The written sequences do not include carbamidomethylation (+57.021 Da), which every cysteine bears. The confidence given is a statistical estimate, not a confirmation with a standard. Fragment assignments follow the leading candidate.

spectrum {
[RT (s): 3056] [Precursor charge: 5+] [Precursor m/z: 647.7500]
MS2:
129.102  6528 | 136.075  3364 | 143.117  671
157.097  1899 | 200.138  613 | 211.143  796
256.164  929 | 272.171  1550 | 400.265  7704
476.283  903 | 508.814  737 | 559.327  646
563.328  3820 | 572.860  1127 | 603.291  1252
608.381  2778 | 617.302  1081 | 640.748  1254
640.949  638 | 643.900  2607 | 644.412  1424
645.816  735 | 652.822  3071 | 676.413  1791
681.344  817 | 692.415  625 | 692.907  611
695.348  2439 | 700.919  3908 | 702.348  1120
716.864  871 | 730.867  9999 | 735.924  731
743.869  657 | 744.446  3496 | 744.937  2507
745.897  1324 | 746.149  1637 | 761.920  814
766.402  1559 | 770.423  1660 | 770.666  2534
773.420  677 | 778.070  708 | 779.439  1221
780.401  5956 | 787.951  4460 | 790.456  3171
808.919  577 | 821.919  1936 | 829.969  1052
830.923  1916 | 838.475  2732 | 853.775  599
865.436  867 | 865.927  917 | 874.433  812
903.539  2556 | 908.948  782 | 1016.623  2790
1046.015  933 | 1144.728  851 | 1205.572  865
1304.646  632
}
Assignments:
400.265	y3 +PRK
563.328	y4 +Y
676.413	y5 +L
790.456	y6 +N
903.539	y7 +L
1016.623	y8 +L
508.814	y8^2
572.860	y9^2 +K
608.381	y10^2 +A
643.900	y11^2 +A
700.919	y12^2 +N
787.951	y14^2 +SS
838.475	y15^2 +T
157.097	b2 +GV
256.164	b3 +V
645.816	b12^2
695.348	b13^2 +V
730.867	b14^2 +A
780.401	b15^2 +V
830.923	b16^2 +T
874.433	b17^2 +S
1046.015	b21^2
778.070	b23^3 +KL
853.775	b25^3 +LN
773.420	y6-NH3
735.924	y13-NH3^2
779.439	y14-NH3^2
829.969	y15-NH3^2
821.919	b16-H2O^2
865.436	b17-H2O^2
865.927	b17-NH3^2
908.948	b18-H2O^2
129.102	a2
200.138	int AK
136.075	imm Y
Peptide call: GVVGGKMDENRFVAVTSSNAAKLLNLYPRK (confidence 99%)
Modifications: none | Precursor mass error: -6.4 ppm | Matched intensity: 70% | Source protein: Dihydropyrimidinase-related protein 5 (DPYSL5, Q9BPU6) | Location: 362-391 | Species: Homo sapiens | Measured neutral mass: 3233.714 Da

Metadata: The sample was taken from Homo sapiens. Enzyme: trypsin. The spectra were recorded with HCD fragmentation.